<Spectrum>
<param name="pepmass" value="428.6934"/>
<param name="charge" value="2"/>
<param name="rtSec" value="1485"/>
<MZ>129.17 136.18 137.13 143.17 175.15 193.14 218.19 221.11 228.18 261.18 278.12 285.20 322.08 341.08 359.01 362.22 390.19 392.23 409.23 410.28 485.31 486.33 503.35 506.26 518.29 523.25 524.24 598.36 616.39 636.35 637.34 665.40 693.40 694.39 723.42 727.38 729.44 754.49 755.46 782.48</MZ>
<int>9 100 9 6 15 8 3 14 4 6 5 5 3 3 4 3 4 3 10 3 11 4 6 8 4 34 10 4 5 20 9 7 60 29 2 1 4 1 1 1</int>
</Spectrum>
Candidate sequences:
1) YGLNMCR: 0.99
Modified residues: none
Formula: C35H57N11O10S2
Precursor mass error: -1.0 ppm
Matched intensity: 55%
Cleavages seen: 6 of 6
Residues whose order the peaks leave open: none
Annotation: 175.15 -> y1, 193.14 -> a2, 221.11 -> b2, 261.18 -> y2-17, 278.12 -> y2, 392.23 -> y3-17, 409.23 -> y3, 410.28 -> y3 isotope, 506.26 -> y4-17, 523.25 -> y4, 524.24 -> y4 isotope, 636.35 -> y5, 637.34 -> y5 isotope, 665.40 -> b6-17, 693.40 -> y6, 694.39 -> y6 isotope

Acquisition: organism=Mus musculus. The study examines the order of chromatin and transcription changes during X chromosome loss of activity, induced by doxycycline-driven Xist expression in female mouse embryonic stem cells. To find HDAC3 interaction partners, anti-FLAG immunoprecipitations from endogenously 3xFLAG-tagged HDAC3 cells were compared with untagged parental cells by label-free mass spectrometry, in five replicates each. Sample details: strain: TX1072 female embryonic stem cell line or derived clone; material: embryonic stem cell nuclear extract; extract: anti-FLAG immunoprecipitation, on-bead digest. Proteolysis was carried out with trypsin. Instrument used: Orbitrap Fusion. Fragmentation used: HCD. Low-resolution MS/MS; allow 0.5 m/z on fragment masses.